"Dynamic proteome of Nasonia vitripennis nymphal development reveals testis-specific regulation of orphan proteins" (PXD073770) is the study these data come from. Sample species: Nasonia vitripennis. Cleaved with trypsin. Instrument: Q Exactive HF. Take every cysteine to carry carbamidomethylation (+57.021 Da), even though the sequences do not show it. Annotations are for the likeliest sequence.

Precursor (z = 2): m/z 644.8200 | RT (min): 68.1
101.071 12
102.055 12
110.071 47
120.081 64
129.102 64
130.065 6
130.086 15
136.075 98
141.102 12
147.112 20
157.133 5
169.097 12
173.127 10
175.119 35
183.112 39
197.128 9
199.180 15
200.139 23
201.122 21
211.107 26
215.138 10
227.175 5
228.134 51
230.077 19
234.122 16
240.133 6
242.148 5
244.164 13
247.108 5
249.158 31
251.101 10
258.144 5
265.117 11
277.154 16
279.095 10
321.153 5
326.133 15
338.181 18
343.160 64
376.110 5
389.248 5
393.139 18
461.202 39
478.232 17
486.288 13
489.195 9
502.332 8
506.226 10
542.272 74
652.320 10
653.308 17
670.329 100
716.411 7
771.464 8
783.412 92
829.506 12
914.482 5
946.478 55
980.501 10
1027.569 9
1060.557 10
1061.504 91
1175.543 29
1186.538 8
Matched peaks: 175.119 [y1 +R] | 338.181 [y2 +Y] | 542.272 [y4 +GF] | 670.329 [y5 +Q] | 783.412 [y6 +L] | 946.478 [y7 +Y] | 1061.504 [y8 +D] | 1175.543 [y9 +N] | 228.134 [b2 +LN] | 343.160 [b3 +D] | 506.226 [b4 +Y] | 321.153 [y2-NH3] | 653.308 [y5-NH3] | 211.107 [b2-NH3] | 326.133 [b3-NH3] | 489.195 [b4-NH3] | 200.139 [a2] | 478.232 [a4] | 230.077 [ND internal] | 242.148 [LQ internal] | 249.158 [YL-CO internal] | 251.101 [DY-CO internal] | 277.154 [YL internal] | 279.095 [DY internal] | 393.139 [NDY internal] | 101.071 [imm. Q] | 120.081 [imm. F] | 136.075 [imm. Y]
Sequence: LNDYLQGFYR
Confidence: 0.99
Modifications: none | Intensity explained: 67% | Precursor neutral mass: 1287.625 Da | Residues the ladder does not order: G7-F8